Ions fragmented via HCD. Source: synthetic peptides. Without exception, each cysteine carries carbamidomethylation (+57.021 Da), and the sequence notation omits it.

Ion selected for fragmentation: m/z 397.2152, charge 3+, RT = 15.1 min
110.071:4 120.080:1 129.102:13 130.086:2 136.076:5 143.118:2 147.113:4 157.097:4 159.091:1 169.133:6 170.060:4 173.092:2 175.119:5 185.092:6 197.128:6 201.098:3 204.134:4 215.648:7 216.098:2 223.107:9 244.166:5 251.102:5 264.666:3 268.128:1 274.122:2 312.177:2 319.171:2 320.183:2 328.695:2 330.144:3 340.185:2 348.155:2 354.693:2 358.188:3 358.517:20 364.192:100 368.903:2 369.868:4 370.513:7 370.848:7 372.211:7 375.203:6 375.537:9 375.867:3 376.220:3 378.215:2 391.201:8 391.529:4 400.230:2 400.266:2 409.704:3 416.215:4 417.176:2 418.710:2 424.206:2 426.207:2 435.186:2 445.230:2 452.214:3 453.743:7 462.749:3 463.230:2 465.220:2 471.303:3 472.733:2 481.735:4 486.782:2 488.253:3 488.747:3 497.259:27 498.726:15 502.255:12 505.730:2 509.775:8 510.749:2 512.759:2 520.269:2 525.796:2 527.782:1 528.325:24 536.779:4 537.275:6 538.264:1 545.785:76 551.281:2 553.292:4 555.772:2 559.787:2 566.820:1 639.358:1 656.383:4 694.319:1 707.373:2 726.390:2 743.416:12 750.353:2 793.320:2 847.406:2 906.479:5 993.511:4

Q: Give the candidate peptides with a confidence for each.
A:
- VPSYSQGARPK	very high, 99%

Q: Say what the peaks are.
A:
ion	m/z
y1-H2O	129.10
y1-NH3	130.09
Y immonium	136.08
y1	147.11
a2	169.13
b2	197.13
y2	244.17
y5 2+	264.67
y6-NH3 2+	320.18
y6 2+	328.70
internal PSY-H2O	330.14
internal PSY	348.16
y10 3+	364.19
y7 2+	372.21
y3	400.27
internal PSYS	435.19
y8-NH3 2+	445.23
y8 2+	453.74
y4	471.30
y9-H2O 2+	488.25
y9-NH3 2+	488.75
y9 2+	497.26
y5	528.33
y10-H2O 2+	536.78
y10-NH3 2+	537.28
y10 2+	545.79
y6-NH3	639.36
y6	656.38
y7-NH3	726.39
y7	743.42
y8	906.48
y9	993.51